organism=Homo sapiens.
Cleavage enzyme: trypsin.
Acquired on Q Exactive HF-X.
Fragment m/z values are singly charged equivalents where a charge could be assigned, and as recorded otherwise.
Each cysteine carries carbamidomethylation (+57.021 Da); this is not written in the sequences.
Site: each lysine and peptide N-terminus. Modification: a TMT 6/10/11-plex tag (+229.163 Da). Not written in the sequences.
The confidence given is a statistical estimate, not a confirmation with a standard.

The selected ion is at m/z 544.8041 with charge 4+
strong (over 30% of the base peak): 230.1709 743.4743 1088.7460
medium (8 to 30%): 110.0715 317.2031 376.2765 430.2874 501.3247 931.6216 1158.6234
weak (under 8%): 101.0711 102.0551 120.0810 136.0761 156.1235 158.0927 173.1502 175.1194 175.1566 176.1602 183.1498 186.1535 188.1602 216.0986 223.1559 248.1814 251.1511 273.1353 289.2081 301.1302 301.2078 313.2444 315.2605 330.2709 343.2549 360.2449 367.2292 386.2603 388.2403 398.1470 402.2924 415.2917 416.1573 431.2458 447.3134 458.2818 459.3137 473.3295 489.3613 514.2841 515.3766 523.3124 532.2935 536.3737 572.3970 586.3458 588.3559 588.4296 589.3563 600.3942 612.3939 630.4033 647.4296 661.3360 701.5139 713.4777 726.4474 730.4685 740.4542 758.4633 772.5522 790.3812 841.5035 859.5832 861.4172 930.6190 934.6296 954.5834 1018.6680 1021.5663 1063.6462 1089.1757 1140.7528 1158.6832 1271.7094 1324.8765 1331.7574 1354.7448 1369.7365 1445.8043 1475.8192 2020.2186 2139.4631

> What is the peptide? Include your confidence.
SLLSQM(ox)LHYDPNKR
Chance of being right: 0.99

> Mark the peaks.
y4 (743.4743), tag ion (230.1709), immonium H (110.0715), b2 (430.2874), b1 (317.2031), y7 (1158.6234), y1 (175.1194), b4 (630.4033), b5 (758.4633), y6 (1021.5663), b4-H2O (612.3939), y4-NH3 (726.4474), b6-CH4SO (841.5035), internal HYD (416.1573), b5-H2O (740.4542), immonium Y (136.0761), immonium Q (101.0711), b10-CH4SO (1369.7365), a2 (402.2924), y8 (1271.7094), y9-CH4SO (1354.7448), a1 (289.2081), b7-CH4SO (954.5834), a3 (515.3766), a5 (730.4685), y1-NH3 (158.0927)

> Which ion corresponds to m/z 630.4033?
m/z 630.4033 is labelled b4, which refers to the first 4 residues (SLLS), charge 1+.

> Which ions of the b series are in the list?
b1, b2, b4 and b5.

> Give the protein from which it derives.
Cyclin-dependent kinase 2 (CDK2, P24941), residues 261 to 274.